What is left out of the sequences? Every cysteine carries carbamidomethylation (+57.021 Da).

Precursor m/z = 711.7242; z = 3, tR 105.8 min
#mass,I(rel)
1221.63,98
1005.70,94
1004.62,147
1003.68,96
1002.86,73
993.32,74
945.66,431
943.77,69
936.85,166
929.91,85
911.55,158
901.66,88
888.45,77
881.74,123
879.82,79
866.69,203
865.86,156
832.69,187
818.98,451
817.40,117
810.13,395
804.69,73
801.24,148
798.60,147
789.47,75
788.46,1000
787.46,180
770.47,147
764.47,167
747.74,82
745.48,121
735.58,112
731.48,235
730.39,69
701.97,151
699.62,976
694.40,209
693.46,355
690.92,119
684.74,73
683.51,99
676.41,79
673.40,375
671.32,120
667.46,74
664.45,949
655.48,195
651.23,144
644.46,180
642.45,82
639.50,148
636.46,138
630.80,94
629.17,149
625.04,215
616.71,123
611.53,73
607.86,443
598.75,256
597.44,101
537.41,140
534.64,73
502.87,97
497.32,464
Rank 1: R[Label:13C(6)15N(4)]LNLPDLPTTTIGSFPQSR[Label:13C(6)15N(4)] - strong
Chemical formula: C81[13C]12H153N19[15N]8O29; Theoretical neutral mass: 2132.1493 Da; Precursor error: +0.7 ppm; Cleavages seen: 5 of 18; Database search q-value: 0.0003; Protein match: 5-methyltetrahydropteroyltriglutamate--homocysteine methyltransferase (metE, A6QE38); Residues: 409-427; Organism: Staphylococcus aureus; Measured neutral mass: 2132.151 Da; Residues whose order the peaks leave open: R1-L7, P8-I12, P16-R19
Matched peaks: 497.32 -> y4+; 644.46 -> y5+; 731.48 -> y6+; 788.46 -> y7+; 832.69 -> b7+; 673.40 -> b12++; 701.97 -> b13++; 745.48 -> b14++; 818.98 -> b15++; 770.47 -> y7-H2O+; 664.45 -> b12-H2O++; 810.13 -> b15-H2O++; 901.66 -> y8+ or a8+; 789.47 -> y7+ isotope

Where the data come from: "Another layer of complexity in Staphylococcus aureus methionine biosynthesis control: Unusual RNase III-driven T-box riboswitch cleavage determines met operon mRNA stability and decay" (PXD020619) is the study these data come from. The sample was taken from Staphylococcus aureus subsp. aureus str. Newman. The peptides come from proteins digested with trypsin. Ions fragmented via CID. The fragment scans are low resolution (about ±0.5 m/z).